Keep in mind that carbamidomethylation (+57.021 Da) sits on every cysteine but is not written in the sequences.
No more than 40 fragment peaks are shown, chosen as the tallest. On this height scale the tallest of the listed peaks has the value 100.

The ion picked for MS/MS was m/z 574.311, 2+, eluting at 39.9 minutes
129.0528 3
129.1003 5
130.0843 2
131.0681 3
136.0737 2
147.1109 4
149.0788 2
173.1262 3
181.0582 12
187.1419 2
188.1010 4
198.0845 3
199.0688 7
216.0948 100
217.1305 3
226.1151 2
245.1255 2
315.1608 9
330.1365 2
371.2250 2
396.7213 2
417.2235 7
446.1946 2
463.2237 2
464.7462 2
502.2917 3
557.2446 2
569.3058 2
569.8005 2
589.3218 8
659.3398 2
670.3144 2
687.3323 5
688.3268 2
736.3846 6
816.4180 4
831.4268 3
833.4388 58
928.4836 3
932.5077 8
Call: SQVPFSNQLK, 99%
Modified residues: none
Elemental formula: C51H82N14O16
Calculated mass: 1146.6033 Da
Backbone bonds with an ion: 6 of 9
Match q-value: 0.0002
Precursor neutral mass: 1146.607 Da
Order not shown by the fragments: S1-Q2, N7-L9
Assigned peaks: 129.1003 y1-H2O, 130.0843 y1-NH3, 147.1109 y1, 188.1010 a2, 198.0845 b2-H2O, 199.0688 b2-NH3, 216.0948 b2, 217.1305 internal PF-CO, 245.1255 internal PF, 315.1608 b3, 330.1365 internal SNQ, 371.2250 y3-NH3, 417.2235 y7^2+, 446.1946 internal PFSN, 502.2917 y4, 589.3218 y5, 687.3323 internal PFSNQL, 736.3846 y6, 816.4180 y7-NH3, 833.4388 y7, 932.5077 y8

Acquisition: The specimen is from Arabidopsis thaliana. The protease here was trypsin. Acquired on Orbitrap Exploris 480 with HCD.